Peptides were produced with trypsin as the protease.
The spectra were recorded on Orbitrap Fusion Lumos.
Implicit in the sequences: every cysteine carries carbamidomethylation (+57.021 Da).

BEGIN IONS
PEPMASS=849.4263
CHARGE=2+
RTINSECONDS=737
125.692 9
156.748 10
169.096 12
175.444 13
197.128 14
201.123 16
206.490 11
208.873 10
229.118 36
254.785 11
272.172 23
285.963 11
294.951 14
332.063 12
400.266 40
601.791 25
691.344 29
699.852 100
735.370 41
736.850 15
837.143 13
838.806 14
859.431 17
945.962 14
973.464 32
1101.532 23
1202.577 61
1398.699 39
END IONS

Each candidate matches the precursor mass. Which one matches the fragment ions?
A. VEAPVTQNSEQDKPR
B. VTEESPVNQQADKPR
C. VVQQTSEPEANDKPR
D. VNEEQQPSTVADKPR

Choice A, VEAPVTQNSEQDKPR. Matched fragment ions of the b and y series: 11 for A, 3 for B, 2 for C and 2 for D.

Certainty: almost certain
Labelled peaks: y2 272.172, y3 400.266, y7 859.431, y8 973.464, y9 1101.532, y10 1202.577, y10++ 601.791, y12 1398.699, y12++ 699.852, y13++ 735.370, b2 229.118, y12-NH3++ 691.344, a2 201.123, int(AP) 169.096, int(PV) 197.128